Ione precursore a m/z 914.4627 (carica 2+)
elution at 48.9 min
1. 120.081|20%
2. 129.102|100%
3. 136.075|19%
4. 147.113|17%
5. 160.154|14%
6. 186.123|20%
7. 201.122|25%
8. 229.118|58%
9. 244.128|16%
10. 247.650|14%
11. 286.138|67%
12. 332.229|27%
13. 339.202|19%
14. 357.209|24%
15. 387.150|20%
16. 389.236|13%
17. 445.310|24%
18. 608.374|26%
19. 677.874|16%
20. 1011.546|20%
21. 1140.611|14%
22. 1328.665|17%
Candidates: {"IDGVDSTEAANFYLGKK": 0.99}
Formula: C81H126N20O28
Precursor mass error: +3.2 ppm
Bonds covered: 9 of 16
Neutral mass: 1826.911 Da
Peak assignments:
* 129.102 = y1-H2O
* 286.138 = b3
* 229.118 = b2
* 332.229 = y3
* 608.374 = y5
* 201.122 = a2
* 445.310 = y4
* 1011.546 = y9
* 186.123 = internal GK
* 120.081 = F immonium
* 387.150 = internal DGVD
* 136.075 = Y immonium
* 1328.665 = y12
* 147.113 = y1
* 1140.611 = y10

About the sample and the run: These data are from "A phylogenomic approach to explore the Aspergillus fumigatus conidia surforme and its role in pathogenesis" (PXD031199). Sample conditions: material: conidial surface peptides (trypsin shaving); medium: potato dextrose agar. Digest: trypsin. The mass spectrometer was Q Exactive HF.